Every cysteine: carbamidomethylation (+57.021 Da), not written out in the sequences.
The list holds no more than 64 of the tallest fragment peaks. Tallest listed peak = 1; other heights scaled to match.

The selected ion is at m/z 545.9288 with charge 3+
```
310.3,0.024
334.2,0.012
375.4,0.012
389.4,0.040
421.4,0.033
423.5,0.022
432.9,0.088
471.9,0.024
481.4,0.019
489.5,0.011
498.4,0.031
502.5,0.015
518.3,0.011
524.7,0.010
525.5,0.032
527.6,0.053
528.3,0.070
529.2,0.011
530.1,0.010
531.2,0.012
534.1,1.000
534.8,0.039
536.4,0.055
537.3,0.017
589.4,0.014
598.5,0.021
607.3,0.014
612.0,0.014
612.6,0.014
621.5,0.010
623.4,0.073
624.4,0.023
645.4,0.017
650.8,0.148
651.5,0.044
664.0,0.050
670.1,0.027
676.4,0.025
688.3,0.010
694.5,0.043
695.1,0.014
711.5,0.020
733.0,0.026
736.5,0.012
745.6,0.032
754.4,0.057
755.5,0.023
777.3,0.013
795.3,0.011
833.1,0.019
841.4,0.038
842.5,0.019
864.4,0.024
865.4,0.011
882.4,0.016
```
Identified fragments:
310.3  y2
421.4  y7^2+
432.9  b8-18^2+
471.9  y8^2+
536.4  y4
537.3  y4 iso1
623.4  y5
624.4  y5 iso1
664.0  b12^2+
694.5  b6
754.4  y6
755.5  y6 iso1
841.4  y7
842.5  y7 iso1
864.4  b8-18
865.4  b8-18 iso1
Match: FWDASSTSMSLLYK - 99%
PTMs: none | Formula: C75H110N16O23S | Share of listed intensity explained: 24% | Cleavages seen: 6 of 13 | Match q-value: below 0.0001 | Observed mass: 1634.765 Da | Order not shown by the fragments: F1-S6, Y13-K14

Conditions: Organism(s): Magallana gigas. Sample details: material: gill mitochondria; extract: phosphoprotein-enriched mitochondrial proteins. Protease: trypsin. MS2 resolution: low (0.5 m/z tolerance).